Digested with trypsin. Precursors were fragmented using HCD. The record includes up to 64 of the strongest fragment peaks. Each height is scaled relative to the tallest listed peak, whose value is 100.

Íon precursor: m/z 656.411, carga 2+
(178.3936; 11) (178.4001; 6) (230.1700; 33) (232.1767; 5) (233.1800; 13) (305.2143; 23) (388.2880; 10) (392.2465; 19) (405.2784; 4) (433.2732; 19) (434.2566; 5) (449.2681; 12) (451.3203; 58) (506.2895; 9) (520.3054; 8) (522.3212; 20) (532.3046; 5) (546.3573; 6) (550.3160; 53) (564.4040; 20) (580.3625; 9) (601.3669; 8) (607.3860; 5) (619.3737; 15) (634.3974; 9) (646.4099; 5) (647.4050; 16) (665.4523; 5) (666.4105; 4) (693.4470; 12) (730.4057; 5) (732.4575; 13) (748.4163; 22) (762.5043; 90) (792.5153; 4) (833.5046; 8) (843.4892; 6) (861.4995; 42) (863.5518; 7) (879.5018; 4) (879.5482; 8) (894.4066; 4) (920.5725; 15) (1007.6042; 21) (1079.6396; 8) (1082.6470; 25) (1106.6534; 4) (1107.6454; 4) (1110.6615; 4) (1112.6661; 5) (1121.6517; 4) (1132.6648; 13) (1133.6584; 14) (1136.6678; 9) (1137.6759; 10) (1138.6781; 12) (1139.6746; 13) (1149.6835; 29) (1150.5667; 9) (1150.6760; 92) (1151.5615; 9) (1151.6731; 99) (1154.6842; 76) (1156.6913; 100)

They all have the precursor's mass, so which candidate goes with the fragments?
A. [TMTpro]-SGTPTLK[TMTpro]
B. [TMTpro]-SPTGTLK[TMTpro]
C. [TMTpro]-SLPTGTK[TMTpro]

[TMTpro]-SGTPTLK[TMTpro], labeled A. Counting the matched b and y ions gives 11 for A, 7 for B and 4 for C.

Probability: 0.99
Assigned peaks: whole tag 305.2143, b1 392.2465, b2 449.2681, y1 451.3203, a3 522.3212, b3-H2O 532.3046, b3 550.3160, y2 564.4040, parent-H2O^2 647.4050, y3 665.4523, b5-H2O 730.4057, b5 748.4163, y4 762.5043, a6 833.5046, b6-H2O 843.4892, b6 861.4995, y5 863.5518, y6 920.5725